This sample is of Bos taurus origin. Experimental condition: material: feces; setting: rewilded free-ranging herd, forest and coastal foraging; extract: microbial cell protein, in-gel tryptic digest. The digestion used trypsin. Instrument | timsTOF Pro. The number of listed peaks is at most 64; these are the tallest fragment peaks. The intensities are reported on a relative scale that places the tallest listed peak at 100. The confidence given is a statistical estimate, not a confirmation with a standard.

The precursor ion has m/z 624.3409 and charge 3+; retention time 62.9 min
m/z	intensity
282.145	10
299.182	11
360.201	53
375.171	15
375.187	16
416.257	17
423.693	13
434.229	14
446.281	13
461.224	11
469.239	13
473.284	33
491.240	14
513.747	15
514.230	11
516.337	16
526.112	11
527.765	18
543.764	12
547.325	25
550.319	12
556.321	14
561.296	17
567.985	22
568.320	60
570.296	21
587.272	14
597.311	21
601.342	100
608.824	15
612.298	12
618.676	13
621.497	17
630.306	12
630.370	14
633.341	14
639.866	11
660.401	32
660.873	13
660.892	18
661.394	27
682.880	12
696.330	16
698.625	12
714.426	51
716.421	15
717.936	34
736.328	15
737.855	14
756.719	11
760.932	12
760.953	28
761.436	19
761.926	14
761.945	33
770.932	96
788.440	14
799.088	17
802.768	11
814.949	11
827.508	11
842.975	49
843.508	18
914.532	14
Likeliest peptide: TTQPPSPTFSLLQIGQR (0.99)
Monoisotopic mass: 1869.9949 Da | Intensity explained: 30% | Species: Bos taurus | Peptide ends: one end was not made by the enzyme | Residues the ladder does not order: T1-Q3, P4-S6, P7-F9, G15-R17
Explained peaks: 282.145 -> PPS internal | 360.201 -> y3 | 473.284 -> y4 | 601.342 -> y5 | 612.298 -> b6 | 630.370 -> y11²⁺ | 714.426 -> y6 | 761.926 -> y14-H2O²⁺ | 770.932 -> y14²⁺ | 827.508 -> y7 | 914.532 -> y8